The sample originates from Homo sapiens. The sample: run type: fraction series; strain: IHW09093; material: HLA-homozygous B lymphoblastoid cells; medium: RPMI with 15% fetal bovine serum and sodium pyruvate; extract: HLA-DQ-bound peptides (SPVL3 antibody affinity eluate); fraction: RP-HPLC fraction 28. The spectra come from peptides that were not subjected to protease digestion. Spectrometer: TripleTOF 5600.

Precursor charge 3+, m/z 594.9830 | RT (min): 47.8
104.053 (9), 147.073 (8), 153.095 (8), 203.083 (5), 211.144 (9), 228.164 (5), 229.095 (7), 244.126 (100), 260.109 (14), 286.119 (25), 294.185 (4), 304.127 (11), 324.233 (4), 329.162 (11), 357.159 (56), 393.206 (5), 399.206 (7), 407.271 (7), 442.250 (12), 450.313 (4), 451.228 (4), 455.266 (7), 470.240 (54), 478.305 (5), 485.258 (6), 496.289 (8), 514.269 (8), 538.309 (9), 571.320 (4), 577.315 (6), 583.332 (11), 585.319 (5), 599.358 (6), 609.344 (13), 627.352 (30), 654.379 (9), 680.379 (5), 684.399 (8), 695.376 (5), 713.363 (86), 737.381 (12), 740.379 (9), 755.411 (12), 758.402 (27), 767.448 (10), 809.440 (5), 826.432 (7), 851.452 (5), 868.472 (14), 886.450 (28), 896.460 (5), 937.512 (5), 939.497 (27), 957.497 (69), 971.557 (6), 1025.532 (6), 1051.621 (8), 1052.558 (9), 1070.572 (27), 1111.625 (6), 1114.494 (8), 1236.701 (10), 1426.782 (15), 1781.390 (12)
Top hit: MATPLLMQALPMGALPQ
Reliability: very high, 99%
Next best: n/a
Formula: C79H135N19O21S3; Theoretical neutral mass: 1781.9242 Da; Precursor error: +1.7 ppm; Intensity explained: 76%; Backbone bonds with an ion: 12 of 16; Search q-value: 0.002; From protein: HLA class II histocompatibility antigen gamma chain (CD74, P04233); Species: Homo sapiens; Observed mass: 1781.927 Da
Fragment ions: 104.053 (imm M) | 147.073 (y1) | 203.083 (b2) | 211.144 (PL internal) | 244.126 (y2) | 260.109 (MQ internal) | 286.119 (b3-H2O) | 304.127 (b3) | 324.233 (PLL internal) | 357.159 (PMGA internal) | 399.206 (LPMG internal) | 455.266 (PLLM internal) | 470.240 (PMGAL internal) | 485.258 (y5) | 514.269 (b5) | 583.332 (PLLMQ internal) | 599.358 (a6) | 609.344 (b6-H2O) | 627.352 (b6) | 713.363 (y7) | 740.379 (b7-H2O) | 758.402 (b7) | 809.440 (y8-NH3) | 826.432 (y8) | 868.472 (b8-H2O) | 886.450 (b8) | 939.497 (b9-H2O) | 957.497 (b9) | 1025.532 (y10) | 1052.558 (b10-H2O) | 1070.572 (b10) | 1426.782 (b14)